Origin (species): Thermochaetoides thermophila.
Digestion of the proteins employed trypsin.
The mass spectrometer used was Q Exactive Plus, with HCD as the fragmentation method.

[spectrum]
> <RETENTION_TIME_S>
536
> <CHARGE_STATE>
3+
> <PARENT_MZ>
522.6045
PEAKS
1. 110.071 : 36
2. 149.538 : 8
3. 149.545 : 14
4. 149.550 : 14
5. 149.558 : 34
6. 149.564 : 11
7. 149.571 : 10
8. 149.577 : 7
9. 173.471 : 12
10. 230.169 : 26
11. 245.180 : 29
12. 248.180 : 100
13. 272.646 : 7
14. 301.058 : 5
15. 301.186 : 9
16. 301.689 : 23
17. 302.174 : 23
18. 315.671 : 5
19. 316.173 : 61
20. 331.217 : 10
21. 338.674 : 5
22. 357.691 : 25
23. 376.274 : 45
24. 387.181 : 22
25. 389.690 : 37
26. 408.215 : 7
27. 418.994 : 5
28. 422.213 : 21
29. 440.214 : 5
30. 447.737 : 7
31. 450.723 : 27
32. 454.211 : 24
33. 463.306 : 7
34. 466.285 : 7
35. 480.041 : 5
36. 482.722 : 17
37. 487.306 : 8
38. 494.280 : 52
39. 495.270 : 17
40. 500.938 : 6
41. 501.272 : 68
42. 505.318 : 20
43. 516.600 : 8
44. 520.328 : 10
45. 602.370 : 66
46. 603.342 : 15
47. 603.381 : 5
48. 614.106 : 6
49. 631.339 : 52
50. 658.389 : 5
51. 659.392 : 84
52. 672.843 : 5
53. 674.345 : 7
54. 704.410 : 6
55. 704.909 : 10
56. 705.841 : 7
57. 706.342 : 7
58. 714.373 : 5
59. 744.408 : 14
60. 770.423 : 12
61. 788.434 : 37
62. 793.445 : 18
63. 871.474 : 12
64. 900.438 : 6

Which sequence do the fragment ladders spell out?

The neutral mass calculated from the precursor m/z 522.6045 and charge 3+ is 1564.792 Da.

Stepping through the y ions from the C-terminus, beginning from water plus a proton (19.018):
y1 376.274: +357.256 = K(+229.16)
y2 505.318: +129.044 = E
y3 602.370: +97.052 = P
y4 659.392: +57.022 = G
y5 788.434: +129.042 = E
From the final y ion to the full peptide (MH+): 777.36 = residues left unassigned

b ladder, starting at 1.007 for a proton, read from the N-terminus:
b1 331.217: +330.210 = T with the terminal +229.16
b2 494.280: +163.063 = Y
b3 631.339: +137.059 = H

Between the cleavages of b 631.339 and y 788.434, by the precursor mass: 147.03 = M(+15.99)

So the match is [TMT6plex]-TYHM[Oxidation]EGPEK[TMT6plex], and its mass works out to 1564.796 Da.

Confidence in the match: confident, 99%
Peak annotations: y4+ (659.39), prec-CH4SO+++ (501.27), y3+ (602.37), b3++ (316.17), b2+ (494.28), b3+ (631.34), y1+ (376.27), b4++ (389.69), y5+ (788.43), imm. H (110.07), tag ion (230.17), b5++ (454.21), y3++ (301.69), y2+ (505.32), b6++ (482.72), a3+ (603.34), y5-H2O+ (770.42), y6-CH4SO+ (871.47), b1+ (331.22), prec-H2O+++ (516.60), y2-H2O+ (487.31), a2+ (466.29), b6-CH4SO+ (900.44), b4-CH4SO+ (714.37)